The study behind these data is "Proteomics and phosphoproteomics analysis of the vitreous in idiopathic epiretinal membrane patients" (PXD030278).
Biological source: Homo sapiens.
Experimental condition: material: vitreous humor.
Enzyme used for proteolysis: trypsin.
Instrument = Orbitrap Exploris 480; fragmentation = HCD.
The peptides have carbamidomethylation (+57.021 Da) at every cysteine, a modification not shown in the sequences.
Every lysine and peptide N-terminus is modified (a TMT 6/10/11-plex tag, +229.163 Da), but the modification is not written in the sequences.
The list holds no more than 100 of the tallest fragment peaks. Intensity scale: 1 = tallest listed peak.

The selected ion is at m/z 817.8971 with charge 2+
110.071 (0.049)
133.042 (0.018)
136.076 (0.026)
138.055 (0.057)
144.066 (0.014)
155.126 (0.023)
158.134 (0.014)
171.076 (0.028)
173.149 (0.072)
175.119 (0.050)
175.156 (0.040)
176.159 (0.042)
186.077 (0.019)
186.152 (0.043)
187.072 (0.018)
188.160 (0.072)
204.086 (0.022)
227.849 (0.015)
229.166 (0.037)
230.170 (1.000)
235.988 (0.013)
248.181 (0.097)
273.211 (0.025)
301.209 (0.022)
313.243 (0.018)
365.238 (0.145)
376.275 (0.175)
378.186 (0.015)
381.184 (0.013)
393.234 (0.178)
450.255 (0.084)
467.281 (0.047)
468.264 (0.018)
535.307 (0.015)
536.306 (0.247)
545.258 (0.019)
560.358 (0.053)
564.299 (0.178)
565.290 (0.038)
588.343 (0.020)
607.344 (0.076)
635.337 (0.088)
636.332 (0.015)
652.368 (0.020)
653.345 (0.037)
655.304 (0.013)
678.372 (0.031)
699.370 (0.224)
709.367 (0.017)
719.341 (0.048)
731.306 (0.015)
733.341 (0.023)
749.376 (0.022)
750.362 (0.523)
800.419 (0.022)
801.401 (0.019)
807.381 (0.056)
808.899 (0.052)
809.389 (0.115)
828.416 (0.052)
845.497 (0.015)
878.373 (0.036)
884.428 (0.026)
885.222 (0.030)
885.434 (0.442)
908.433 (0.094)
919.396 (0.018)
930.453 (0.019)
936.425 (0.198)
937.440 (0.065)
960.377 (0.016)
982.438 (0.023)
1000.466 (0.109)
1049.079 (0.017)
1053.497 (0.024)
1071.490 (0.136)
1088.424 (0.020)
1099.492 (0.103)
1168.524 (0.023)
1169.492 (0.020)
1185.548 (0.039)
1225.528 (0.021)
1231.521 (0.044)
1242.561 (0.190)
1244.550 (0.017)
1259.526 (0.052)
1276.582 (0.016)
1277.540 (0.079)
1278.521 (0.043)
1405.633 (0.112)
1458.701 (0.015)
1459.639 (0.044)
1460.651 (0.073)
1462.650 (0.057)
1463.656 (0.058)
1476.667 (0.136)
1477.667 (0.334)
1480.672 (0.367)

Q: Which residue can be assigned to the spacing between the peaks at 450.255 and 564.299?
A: Observed difference: 114.044. Matching residue: asparagine (N). Residue mass: 114.043.

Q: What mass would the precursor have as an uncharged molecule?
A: 1633.780 Da. Working: subtract the proton mass 1.00728 from the m/z, then multiply by 2.

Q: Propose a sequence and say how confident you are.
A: YGNADGEYCK 99%

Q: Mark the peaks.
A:
133.042  immonium C(cam)
136.076  immonium Y
187.072  int(AD)
230.170  cleaved tag
365.238  a(1)+
376.275  y(1)+
393.234  b(1)+
450.255  b(2)+
536.306  y(2)+
564.299  b(3)+
607.344  a(4)+
635.337  b(4)+
699.370  y(3)+
733.341  b(5)-NH3+
750.362  b(5)+
807.381  b(6)+
808.899  parent-H2O++
809.389  parent-NH3++
828.416  y(4)+
885.434  y(5)+
908.433  a(7)+
919.396  b(7)-NH3+
936.425  b(7)+
1000.466  y(6)+
1053.497  y(7)-H2O+
1071.490  y(7)+
1099.492  b(8)+
1168.524  y(8)-NH3+
1185.548  y(8)+
1225.528  y(9)-NH3+
1231.521  a(9)+
1242.561  y(9)+
1259.526  b(9)+

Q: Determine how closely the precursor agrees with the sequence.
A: The theoretical m/z is 817.8979, which gives an error of -1.0 ppm.

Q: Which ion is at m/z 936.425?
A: m/z 936.425: b(7)+, the first 7 residues (YGNADGE), charge 1+.